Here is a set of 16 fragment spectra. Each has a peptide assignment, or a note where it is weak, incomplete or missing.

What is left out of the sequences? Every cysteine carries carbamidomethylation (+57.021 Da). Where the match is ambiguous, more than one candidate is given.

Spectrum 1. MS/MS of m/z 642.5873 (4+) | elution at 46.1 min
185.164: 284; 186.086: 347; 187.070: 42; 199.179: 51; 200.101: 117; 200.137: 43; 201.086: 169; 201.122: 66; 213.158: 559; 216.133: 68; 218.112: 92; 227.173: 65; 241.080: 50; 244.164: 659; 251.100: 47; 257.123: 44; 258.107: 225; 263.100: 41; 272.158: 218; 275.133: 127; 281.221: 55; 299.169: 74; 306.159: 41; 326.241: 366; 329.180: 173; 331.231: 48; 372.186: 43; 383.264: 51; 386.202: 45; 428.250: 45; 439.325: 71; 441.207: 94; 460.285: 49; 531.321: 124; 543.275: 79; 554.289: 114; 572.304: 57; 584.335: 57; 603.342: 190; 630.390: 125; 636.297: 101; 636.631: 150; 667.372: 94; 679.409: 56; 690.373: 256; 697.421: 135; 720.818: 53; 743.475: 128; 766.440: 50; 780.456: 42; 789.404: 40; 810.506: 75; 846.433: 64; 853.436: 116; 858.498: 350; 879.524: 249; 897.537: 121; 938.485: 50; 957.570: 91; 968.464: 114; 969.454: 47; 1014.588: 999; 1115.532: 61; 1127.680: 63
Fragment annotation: 331.231: y3, 603.342: y6, 690.373: y7, 853.436: y8, 968.464: y9, 1115.532: y10, 213.158: b2, 326.241: b3, 439.325: b4, 697.421: b8, 810.506: b9, 897.537: b10, 679.409: b8-H2O, 879.524: b10-H2O, 185.164: a2, 257.123: GQA internal, 258.107: AGE internal, 299.169: IGQ internal, 386.202: SIGQ internal
Candidates:
1) VLILGSGGLSIGQAGEFDYSGSQAIK	0.90
Modified residues: none; Error: -3.0 ppm; Protein's organism: Homo sapiens

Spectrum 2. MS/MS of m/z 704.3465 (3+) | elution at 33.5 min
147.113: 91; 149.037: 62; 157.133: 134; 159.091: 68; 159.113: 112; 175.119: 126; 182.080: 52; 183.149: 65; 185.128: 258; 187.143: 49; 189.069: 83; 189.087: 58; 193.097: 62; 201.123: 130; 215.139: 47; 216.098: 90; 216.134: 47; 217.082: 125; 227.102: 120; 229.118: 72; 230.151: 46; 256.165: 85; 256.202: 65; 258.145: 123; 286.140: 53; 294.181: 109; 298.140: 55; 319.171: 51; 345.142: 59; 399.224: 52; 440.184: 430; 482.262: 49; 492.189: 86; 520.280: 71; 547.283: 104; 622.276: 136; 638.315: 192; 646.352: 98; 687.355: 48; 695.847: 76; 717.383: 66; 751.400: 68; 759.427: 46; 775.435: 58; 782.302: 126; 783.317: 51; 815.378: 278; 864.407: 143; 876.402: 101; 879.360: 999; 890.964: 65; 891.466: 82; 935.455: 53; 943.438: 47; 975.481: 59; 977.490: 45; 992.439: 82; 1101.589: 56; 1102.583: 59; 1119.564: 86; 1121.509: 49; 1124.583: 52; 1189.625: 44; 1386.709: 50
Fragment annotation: 175.119: y1, 319.171: y3, 622.276: y6, 782.302: y7, 879.360: y8, 440.184: y8 2+, 992.439: y9, 815.378: y15 2+, 185.128: b2, 256.165: b3, 482.262: b5, 775.435: b8, 1119.564: b11, 216.098: y4-NH3 2+, 157.133: a2, 189.087: SE-CO internal, 217.082: SE internal, 227.102: PE internal, 294.181: PPV internal, 298.140: APE internal, 345.142: SQE internal, 638.315: PPVSQE internal
Candidates:
1) ALAPEPPVSQELPCSSEGSR	0.99
Modified residues: only the fixed ones; Error: +8.3 ppm; Protein's organism: Homo sapiens

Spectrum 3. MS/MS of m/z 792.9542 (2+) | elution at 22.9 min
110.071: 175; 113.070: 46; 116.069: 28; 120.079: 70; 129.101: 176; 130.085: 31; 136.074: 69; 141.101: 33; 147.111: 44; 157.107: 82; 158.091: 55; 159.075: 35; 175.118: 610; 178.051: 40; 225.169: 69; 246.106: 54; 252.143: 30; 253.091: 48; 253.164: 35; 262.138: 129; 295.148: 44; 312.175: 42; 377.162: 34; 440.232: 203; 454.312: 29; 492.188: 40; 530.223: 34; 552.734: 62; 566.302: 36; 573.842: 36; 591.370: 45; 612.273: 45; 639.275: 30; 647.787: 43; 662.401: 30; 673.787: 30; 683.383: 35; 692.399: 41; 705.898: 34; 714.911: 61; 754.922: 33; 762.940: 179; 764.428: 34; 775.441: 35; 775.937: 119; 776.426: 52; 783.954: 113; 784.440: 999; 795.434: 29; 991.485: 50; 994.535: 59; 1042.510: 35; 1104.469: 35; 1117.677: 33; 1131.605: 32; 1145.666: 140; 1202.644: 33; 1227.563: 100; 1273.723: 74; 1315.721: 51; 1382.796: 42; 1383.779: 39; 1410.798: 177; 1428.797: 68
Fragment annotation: 175.118: y1, 312.175: y2, 440.232: y3, 795.434: y6, 994.535: y8, 1131.605: y9, 566.302: y9 2+, 1202.644: y10, 1315.721: y11, 1428.797: y12, 714.911: y12 2+, 454.312: b4, 591.370: b5, 662.401: b6, 1145.666: b10, 1273.723: b11, 1410.798: b12, 705.898: b12 2+, 157.107: y1-H2O, 158.091: y1-NH3, 295.148: y2-NH3, 253.164: b2-NH3, 1117.677: a10, 1382.796: a12, 783.954: parent-H2O 2+, 784.440: parent-NH3 2+, 110.071: Imm-H
Candidates:
1) RIIAHAQLLEQHR	0.99
Modified residues: none; Error: -4.4 ppm; Protein's organism: Homo sapiens

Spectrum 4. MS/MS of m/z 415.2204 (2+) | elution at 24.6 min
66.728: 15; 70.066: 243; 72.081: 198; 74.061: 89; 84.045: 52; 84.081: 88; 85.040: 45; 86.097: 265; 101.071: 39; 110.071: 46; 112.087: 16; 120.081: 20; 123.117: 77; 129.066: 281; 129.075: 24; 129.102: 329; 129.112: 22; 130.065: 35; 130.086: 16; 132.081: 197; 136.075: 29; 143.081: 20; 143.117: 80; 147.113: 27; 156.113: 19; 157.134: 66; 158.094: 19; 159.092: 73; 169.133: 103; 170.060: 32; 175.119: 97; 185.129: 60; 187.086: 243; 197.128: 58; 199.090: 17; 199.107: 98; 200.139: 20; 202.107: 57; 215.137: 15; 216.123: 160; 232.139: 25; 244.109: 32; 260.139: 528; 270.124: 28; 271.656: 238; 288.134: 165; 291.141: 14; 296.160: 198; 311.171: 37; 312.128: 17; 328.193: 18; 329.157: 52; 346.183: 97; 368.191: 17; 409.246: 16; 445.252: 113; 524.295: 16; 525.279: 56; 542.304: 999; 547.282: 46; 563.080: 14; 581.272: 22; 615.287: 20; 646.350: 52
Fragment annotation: 175.119: y1, 232.139: y2, 346.183: y3, 445.252: y4, 542.304: y5, 271.656: y5 2+, 288.134: b2, 158.094: y1-NH3, 329.157: y3-NH3, 525.279: y5-NH3, 270.124: b2-H2O, 581.272: b5-NH3, 74.061: a1, 260.139: a2, 169.133: PV-CO internal, 197.128: PV internal, 311.171: PVN internal, 368.191: PVNG internal, 70.066: Imm-P, 72.081: Imm-V, 112.087: Imm-R-NH3, 129.112: Imm-R, 159.092: Imm-W
Candidates:
1) TWPVNGR	0.95
Modified residues: none; Error: +2.4 ppm; Protein's organism: Homo sapiens

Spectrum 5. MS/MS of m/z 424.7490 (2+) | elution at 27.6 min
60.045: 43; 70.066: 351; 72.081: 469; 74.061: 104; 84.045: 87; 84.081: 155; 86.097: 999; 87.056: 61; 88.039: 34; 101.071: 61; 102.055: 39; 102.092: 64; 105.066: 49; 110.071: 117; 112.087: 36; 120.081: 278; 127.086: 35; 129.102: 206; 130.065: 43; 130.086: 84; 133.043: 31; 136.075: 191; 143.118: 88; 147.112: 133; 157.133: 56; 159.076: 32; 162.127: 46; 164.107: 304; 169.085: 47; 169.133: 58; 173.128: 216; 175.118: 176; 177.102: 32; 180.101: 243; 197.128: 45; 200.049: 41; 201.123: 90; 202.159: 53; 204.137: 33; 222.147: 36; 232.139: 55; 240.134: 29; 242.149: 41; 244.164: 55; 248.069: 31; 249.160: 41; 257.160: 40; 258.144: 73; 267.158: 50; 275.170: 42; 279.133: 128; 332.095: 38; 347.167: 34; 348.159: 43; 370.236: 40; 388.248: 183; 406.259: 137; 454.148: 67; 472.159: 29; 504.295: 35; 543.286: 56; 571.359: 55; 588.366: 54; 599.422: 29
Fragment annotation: 147.112: y1, 275.170: y2, 388.248: y3, 588.366: y5, 348.159: b3, 129.102: y1-H2O, 130.086: y1-NH3, 257.160: y2-H2O, 258.144: y2-NH3, 197.128: b2-CH4SO, 60.045: Imm-S, 84.045: Imm-Q-NH3, 84.081: Imm-K-NH3, 86.097: Imm-L/I, 101.071: Imm-Q
Candidates:
1) LM(ox)SLIQK	0.98
Modified residues: oxidation on M2; Error: -0.3 ppm; Protein's organism: Homo sapiens

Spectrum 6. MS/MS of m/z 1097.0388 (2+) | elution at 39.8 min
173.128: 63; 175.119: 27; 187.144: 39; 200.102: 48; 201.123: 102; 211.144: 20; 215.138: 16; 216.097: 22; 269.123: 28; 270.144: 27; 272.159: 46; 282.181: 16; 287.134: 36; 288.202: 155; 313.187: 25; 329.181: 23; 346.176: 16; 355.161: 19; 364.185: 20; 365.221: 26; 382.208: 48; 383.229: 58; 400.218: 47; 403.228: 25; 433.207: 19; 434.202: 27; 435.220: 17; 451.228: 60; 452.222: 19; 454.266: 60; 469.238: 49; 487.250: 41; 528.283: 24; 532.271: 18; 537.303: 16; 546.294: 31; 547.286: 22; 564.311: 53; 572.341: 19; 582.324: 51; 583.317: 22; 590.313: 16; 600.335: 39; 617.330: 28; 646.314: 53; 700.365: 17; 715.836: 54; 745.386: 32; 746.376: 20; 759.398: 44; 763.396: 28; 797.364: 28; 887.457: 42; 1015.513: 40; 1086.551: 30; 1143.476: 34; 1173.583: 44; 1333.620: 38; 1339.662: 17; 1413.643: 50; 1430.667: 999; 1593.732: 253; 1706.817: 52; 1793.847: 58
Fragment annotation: 175.119: y1, 288.202: y2, 403.228: y3, 532.271: y4, 646.314: y5, 759.398: y6, 887.457: y7, 1015.513: y8, 1086.551: y9, 1173.583: y10, 1333.620: y11, 1430.667: y12, 715.836: y12 2+, 1593.732: y13, 797.364: y13 2+, 1706.817: y14, 1793.847: y15, 201.123: b2, 272.159: b3, 400.218: b4, 487.250: b5, 600.335: b6, 763.396: b7, 1413.643: y12-NH3, 382.208: b4-H2O, 469.238: b5-H2O, 582.324: b6-H2O, 745.386: b7-H2O, 746.376: b7-NH3, 173.128: a2, 572.341: a6, 200.102: AQ internal, 216.097: QS internal, 269.123: AQS-H2O internal, 287.134: AQS internal, 313.187: LAQ internal, 329.181: QSL internal, 346.176: SLY-H2O internal, 364.185: SLY internal
Candidates:
1) SLAQSLYPCSAQQLNEDLR	0.99
Modified residues: only the fixed ones; Error: +4.5 ppm; Protein's organism: Homo sapiens

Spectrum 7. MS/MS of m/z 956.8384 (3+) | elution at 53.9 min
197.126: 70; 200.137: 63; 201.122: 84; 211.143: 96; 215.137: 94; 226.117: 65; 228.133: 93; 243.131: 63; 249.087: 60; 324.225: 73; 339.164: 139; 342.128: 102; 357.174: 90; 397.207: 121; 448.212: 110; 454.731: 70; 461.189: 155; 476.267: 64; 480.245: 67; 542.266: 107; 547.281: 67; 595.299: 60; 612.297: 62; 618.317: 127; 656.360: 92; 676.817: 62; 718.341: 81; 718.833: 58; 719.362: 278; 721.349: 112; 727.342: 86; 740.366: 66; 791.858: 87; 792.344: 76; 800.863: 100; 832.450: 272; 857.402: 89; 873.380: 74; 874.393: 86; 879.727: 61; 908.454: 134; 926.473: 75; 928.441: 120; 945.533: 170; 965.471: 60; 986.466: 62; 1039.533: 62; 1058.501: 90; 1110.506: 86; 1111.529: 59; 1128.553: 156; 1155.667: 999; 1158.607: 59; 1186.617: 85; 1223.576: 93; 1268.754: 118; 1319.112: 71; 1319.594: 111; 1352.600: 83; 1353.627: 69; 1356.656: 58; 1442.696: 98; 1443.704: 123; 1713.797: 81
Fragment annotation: 448.212: y4, 547.281: y5, 618.317: y6, 719.362: y7, 832.450: y8, 945.533: y9, 1155.667: y11, 1268.754: y12, 461.189: b4, 1110.506: b11, 1223.576: b12, 612.297: b12 2+, 676.817: b13 2+, 727.342: b14 2+, 800.863: b15 2+, 1713.797: b16, 857.402: b16 2+, 792.344: b8-NH3, 718.341: b14-H2O 2+, 718.833: b14-NH3 2+, 791.858: b15-H2O 2+, 197.126: LT-H2O internal, 211.143: LP internal, 215.137: LT internal, 243.131: LE internal, 249.087: TM(ox) internal, 324.225: LPL internal, 397.207: PGLE internal
Candidates:
1) CGSRPPPGFPGLETM(ox)LPLLLTAVSEGR	0.99
Modified residues: oxidation on M15; Error: +9.1 ppm; Protein's organism: Homo sapiens

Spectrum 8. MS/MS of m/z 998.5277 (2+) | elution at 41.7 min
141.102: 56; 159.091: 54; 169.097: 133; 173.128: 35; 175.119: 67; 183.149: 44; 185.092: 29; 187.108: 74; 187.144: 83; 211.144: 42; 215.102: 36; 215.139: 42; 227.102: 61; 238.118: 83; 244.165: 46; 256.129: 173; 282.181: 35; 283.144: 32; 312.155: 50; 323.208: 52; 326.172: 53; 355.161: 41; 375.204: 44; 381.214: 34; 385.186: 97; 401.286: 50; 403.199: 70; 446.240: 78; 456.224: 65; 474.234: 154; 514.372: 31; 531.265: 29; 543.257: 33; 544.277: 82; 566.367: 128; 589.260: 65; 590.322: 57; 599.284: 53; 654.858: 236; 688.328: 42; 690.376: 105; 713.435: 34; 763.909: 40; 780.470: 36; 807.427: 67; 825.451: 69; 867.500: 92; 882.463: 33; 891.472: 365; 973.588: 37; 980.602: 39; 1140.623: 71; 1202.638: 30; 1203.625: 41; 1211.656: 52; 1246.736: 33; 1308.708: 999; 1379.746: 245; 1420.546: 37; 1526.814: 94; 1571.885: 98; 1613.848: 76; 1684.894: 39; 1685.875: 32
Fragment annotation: 175.119: y1, 401.286: y3, 514.372: y4, 780.470: y6, 867.500: y7, 1140.623: y9, 1211.656: y10, 1308.708: y11, 654.858: y11 2+, 1379.746: y12, 690.376: y12 2+, 1526.814: y13, 763.909: y13 2+, 1613.848: y14, 807.427: y14 2+, 1684.894: y15, 891.472: y16 2+, 215.102: b2, 312.155: b3, 688.328: b7, 882.463: y16-H2O 2+, 599.284: b6-H2O, 187.108: a2, 141.102: PA-CO internal, 169.097: PA internal, 238.118: PAS-H2O internal, 256.129: PAS internal, 403.199: PASF internal, 474.234: PASFA internal
Candidates:
1) DVPASFAPACLSHEIIIR	0.99
Modified residues: only the fixed ones; Error: +8.0 ppm; Protein's organism: Homo sapiens

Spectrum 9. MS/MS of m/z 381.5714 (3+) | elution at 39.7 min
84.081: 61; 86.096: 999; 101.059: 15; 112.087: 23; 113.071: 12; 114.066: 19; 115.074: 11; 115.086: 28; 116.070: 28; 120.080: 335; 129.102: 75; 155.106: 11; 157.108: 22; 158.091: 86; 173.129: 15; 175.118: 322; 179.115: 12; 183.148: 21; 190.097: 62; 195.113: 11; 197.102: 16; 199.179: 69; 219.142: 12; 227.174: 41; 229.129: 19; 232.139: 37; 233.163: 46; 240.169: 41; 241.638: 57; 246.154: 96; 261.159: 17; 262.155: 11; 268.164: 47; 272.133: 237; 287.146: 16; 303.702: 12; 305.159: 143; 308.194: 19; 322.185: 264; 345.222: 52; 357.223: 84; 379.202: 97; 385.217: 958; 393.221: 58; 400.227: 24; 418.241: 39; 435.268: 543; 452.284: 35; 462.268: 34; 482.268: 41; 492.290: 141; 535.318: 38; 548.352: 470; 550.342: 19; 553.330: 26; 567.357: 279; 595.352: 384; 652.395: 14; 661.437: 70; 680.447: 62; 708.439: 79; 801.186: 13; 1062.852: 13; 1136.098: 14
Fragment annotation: 175.118: y1, 322.185: y2, 435.268: y3, 548.352: y4, 661.437: y5, 272.133: b2, 385.217: b3, 482.268: b4, 241.638: b4 2+, 595.352: b5, 708.439: b6, 157.108: y1-H2O, 158.091: y1-NH3, 305.159: y2-NH3, 418.241: y3-NH3, 357.223: a3, 567.357: a5, 199.179: LL-CO internal, 227.174: LL internal, 233.163: LF-CO internal, 261.159: LF internal, 86.096: Imm-L/I, 112.087: Imm-R-NH3, 120.080: Imm-F
Candidates:
1) RDLPLLLFR	0.99
Modified residues: none; Error: -4.2 ppm; Protein's organism: Homo sapiens

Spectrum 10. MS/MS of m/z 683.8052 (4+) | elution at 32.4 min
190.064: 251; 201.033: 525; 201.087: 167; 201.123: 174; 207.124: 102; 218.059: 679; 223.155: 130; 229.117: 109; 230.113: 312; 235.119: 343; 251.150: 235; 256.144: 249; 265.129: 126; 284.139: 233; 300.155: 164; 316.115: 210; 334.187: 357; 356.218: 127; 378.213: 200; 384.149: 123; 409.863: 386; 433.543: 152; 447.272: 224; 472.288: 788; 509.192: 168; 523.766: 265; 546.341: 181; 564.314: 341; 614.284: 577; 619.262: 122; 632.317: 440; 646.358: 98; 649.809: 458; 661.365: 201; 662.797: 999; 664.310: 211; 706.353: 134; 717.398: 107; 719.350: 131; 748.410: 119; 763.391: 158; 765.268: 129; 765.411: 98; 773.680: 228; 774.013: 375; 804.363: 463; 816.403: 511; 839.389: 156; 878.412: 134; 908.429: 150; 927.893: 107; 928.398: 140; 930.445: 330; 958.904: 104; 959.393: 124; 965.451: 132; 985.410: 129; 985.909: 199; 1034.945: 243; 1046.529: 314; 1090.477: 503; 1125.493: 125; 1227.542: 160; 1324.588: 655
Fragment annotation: 472.288: y4, 632.317: y5, 719.350: y6, 816.403: y7, 930.445: y8, 1090.477: y9, 1227.542: y10, 1324.588: y11, 662.797: y11 2+, 804.363: y13 2+, 927.893: y15 2+, 985.410: y16 2+, 1034.945: y17 2+, 773.680: y19 3+, 218.059: b2, 763.391: b7, 878.412: b8, 965.451: b9, 958.904: b16 2+, 190.064: a2, 201.123: TV internal, 207.124: PH-CO internal, 223.155: HL-CO internal, 235.119: PH internal, 251.150: HL internal, 256.144: PW-CO internal, 284.139: PW internal, 334.187: PVH internal, 447.272: PVHL internal, 509.192: PHCN internal, 546.341: PVHLV internal, 661.365: PVHLVD internal, 774.013: y19 3+ M+1, 928.398: y15 2+ M+1, 985.909: y16 2+ M+1
Candidates:
1) GCPVHLVDSCPWPHCNPSCPTVR	0.99
Modified residues: only the fixed ones; Error: +1.5 ppm; Protein's organism: Homo sapiens

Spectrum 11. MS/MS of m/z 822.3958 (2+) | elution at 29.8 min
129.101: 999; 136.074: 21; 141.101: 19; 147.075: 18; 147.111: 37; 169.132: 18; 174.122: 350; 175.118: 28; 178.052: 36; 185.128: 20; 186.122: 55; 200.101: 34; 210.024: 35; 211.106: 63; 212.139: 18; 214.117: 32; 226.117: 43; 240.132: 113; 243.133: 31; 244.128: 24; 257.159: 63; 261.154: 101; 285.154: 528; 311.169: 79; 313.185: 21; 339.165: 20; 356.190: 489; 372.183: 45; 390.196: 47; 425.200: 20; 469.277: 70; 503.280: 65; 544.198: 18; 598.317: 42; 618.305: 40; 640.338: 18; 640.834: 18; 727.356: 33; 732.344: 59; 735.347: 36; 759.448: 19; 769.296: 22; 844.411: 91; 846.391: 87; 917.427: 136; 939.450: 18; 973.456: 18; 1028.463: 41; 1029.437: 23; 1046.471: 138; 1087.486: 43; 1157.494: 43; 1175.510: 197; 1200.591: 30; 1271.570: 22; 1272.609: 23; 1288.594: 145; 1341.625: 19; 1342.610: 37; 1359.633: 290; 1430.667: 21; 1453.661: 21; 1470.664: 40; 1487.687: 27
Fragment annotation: 175.118: y1, 844.411: y7, 973.456: y8, 1087.486: y9, 1200.591: y10, 1430.667: y12, 214.117: b2, 186.122: a2
Candidates:
1) NVTELNEPLSNEER	0.50

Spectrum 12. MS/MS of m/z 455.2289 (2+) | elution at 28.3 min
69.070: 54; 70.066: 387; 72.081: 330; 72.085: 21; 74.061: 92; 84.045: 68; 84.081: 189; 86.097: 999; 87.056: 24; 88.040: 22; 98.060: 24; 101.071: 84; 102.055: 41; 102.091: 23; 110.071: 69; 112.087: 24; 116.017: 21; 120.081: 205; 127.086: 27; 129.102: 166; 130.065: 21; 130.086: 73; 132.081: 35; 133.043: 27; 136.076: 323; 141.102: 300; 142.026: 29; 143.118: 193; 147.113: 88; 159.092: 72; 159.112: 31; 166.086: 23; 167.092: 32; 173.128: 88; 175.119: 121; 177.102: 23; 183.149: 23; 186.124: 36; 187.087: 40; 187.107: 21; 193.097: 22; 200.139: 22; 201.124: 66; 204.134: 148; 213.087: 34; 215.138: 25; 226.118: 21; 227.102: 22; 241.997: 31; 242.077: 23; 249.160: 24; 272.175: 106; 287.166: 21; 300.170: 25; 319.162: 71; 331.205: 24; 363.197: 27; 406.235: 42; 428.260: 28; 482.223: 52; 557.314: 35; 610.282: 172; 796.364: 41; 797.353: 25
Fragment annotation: 147.113: y1, 204.134: y2, 319.162: y3, 482.223: y4, 610.282: y6, 796.364: y7, 300.170: b2, 129.102: y1-H2O, 130.086: y1-NH3, 186.124: y2-H2O, 187.107: y2-NH3, 272.175: a2, 84.081: Imm-K-NH3, 86.097: Imm-L/I, 88.040: Imm-D, 136.076: Imm-Y, 159.092: Imm-W
Candidates:
1) IWGAYDGK	0.95
Modified residues: none; Error: +4.4 ppm

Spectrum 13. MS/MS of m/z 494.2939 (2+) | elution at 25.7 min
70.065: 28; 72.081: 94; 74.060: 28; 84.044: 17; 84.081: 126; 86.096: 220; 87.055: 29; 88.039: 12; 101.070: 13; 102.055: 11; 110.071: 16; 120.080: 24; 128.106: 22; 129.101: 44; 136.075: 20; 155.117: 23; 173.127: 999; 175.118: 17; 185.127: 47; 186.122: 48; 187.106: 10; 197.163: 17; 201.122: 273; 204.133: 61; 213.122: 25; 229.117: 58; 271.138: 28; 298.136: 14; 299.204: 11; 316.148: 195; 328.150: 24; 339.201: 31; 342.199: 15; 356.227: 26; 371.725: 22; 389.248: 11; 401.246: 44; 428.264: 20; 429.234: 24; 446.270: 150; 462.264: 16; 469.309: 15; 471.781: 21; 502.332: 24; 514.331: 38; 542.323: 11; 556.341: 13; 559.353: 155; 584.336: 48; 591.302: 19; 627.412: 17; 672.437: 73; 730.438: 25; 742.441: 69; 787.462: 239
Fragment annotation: 389.248: y3, 446.270: y4, 559.353: y5, 672.437: y6, 787.462: y7, 201.122: b2, 316.148: b3, 429.234: b4, 542.323: b5, 298.136: b3-H2O, 173.127: a2, 401.246: a4, 514.331: a5, 84.044: Imm-E-H2O, 84.081: Imm-K-NH3, 86.096: Imm-L/I, 88.039: Imm-D, 102.055: Imm-E
Candidates:
1) SLDLLGLEK	0.35

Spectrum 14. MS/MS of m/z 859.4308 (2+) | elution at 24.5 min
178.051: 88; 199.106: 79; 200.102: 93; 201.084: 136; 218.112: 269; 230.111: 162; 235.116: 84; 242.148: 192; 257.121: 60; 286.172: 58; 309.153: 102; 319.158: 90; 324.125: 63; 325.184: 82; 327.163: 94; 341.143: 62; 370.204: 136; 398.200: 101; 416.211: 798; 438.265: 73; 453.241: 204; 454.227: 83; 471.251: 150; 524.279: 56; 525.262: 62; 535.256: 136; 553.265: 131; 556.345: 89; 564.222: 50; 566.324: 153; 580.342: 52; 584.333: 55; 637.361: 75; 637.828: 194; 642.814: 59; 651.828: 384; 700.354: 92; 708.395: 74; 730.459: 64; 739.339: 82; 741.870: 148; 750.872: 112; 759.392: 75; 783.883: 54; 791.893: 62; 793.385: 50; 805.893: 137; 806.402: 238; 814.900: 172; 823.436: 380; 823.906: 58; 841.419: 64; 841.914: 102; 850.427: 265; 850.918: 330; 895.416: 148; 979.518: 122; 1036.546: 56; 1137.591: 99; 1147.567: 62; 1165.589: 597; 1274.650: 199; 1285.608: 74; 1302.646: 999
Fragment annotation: no assignments
Candidates: not identified

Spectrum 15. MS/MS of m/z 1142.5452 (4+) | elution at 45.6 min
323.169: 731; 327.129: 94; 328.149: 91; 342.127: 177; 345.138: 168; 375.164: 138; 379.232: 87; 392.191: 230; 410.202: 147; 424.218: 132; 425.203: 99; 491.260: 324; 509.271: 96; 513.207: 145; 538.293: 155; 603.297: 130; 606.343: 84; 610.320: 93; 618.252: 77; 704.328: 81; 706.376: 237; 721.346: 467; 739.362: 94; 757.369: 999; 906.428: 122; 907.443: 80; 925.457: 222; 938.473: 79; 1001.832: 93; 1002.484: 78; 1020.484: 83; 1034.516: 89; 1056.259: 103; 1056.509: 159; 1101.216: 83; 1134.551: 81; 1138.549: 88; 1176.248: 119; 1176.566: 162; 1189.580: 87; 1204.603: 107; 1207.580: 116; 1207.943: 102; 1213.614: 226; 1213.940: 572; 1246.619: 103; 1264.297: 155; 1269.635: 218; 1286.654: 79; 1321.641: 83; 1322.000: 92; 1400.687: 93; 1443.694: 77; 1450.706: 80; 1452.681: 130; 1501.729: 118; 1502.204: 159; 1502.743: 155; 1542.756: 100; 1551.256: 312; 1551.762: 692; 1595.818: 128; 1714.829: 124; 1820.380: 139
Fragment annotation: no assignments
Candidates: unknown

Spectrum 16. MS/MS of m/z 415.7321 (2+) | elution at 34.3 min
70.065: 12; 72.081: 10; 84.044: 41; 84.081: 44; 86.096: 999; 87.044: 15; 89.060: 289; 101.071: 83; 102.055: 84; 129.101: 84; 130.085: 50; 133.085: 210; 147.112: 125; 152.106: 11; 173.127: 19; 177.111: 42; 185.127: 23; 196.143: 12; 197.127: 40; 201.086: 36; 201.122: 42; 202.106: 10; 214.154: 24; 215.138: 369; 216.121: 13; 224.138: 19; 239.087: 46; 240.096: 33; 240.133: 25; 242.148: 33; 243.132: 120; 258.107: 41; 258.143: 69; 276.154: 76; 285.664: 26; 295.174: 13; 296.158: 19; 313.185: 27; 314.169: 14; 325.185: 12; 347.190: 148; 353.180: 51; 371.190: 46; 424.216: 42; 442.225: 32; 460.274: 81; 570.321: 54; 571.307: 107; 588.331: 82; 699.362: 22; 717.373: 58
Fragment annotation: 147.112: y1, 276.154: y2, 588.331: y5, 717.373: y6, 243.132: b2, 314.169: b3, 442.225: b4, 129.101: y1-H2O, 130.085: y1-NH3, 258.143: y2-H2O, 570.321: y5-H2O, 571.307: y5-NH3, 285.664: y5-H2O 2+, 699.362: y6-H2O, 296.158: b3-H2O, 424.216: b4-H2O, 215.138: a2, 201.086: EA internal, 214.154: QL-CO internal, 242.148: QL internal, 313.185: AQL internal, 353.180: QLE-H2O internal, 371.190: QLE internal, 84.044: Imm-E-H2O, 84.081: Imm-K-NH3, 86.096: Imm-L/I, 101.071: Imm-Q, 102.055: Imm-E
Candidates:
1) LEAQLEK	0.75
2) LQELAEK	0.15

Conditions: Source organism: Homo sapiens. Sample conditions: strain: HepG2; material: cell lysate; genotype: stable expression of FLAG-tagged CAD; treatment: pull-down with bait FLAG-CAD; extract: anti-FLAG M2 affinity purification, on-bead tryptic digest. Cleavage enzyme: trypsin. The spectra come from Q Exactive, and fragmentation was by HCD.